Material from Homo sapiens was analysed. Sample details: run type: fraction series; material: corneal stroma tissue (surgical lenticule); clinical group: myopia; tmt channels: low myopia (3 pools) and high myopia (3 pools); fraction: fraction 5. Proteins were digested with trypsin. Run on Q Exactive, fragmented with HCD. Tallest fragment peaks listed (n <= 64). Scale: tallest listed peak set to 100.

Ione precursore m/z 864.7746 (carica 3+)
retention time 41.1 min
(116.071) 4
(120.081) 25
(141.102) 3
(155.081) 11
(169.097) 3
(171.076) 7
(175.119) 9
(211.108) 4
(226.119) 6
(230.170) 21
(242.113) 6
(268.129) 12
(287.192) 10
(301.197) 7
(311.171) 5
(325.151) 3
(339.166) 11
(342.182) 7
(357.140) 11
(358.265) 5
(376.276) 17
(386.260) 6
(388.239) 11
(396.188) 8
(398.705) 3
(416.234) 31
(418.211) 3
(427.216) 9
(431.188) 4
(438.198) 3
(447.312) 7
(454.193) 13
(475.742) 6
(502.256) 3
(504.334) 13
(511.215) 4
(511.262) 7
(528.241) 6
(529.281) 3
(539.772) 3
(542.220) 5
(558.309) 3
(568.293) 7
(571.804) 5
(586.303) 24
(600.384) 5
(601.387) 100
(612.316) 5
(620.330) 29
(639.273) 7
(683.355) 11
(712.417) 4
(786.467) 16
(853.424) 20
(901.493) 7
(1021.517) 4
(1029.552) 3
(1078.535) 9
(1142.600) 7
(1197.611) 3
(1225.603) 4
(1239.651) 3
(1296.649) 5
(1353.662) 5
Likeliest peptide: (+229.16)-GEP(+15.99)GPP(+15.99)GPAGFAGPP(+15.99)GADGQPGAK(+229.16) (confidence 0.75) or another sequence or form (confidence 0.25)
Measured neutral mass: 2591.302 Da
Peak identities:
(116.071) 4 ?
(120.081) 25 immonium F
(141.102) 3 PA-CO internal
(155.081) 11 GP internal
(169.097) 3 PA internal
(171.076) 7 P(+15.99)G internal
(175.119) 9 ?
(211.108) 4 PP(+15.99) internal
(226.119) 6 QP internal
(230.170) 21 tag ion
(242.113) 6 P(+15.99)GA internal
(268.129) 12 P(+15.99)GP internal
(287.192) 10 b1
(301.197) 7 y4++
(311.171) 5 ?
(325.151) 3 GPP(+15.99)G internal
(339.166) 11 P(+15.99)GPA internal
(342.182) 7 ?
(357.140) 11 P(+15.99)GAD internal
(358.265) 5 y1-H2O
(376.276) 17 y1
(386.260) 6 ?
(388.239) 11 a2
(396.188) 8 P(+15.99)GPAG internal
(398.705) 3 ?
(416.234) 31 b2
(418.211) 3 ?
(427.216) 9 ?
(431.188) 4 ?
(438.198) 3 P(+15.99)GPP(+15.99)G internal
(447.312) 7 y2
(454.193) 13 PP(+15.99)GAD internal
(475.742) 6 ?
(502.256) 3 ?
(504.334) 13 y3
(511.215) 4 PP(+15.99)GADG internal
(511.262) 7 ?
(528.241) 6 ?
(529.281) 3 b3
(539.772) 3 ?
(542.220) 5 P(+15.99)GADGQ internal
(558.309) 3 a4
(568.293) 7 b4-H2O
(571.804) 5 y10++
(586.303) 24 b4
(600.384) 5 ?
(601.387) 100 y4
(612.316) 5 ?
(620.330) 29 y11++
(639.273) 7 ?
(683.355) 11 b5
(712.417) 4 y5-NH3
(786.467) 16 y6
(853.424) 20 b7
(901.493) 7 y7
(1021.517) 4 b9
(1029.552) 3 y9
(1078.535) 9 b10
(1142.600) 7 y10
(1197.611) 3 a11
(1225.603) 4 b11
(1239.651) 3 y11
(1296.649) 5 b12
(1353.662) 5 b13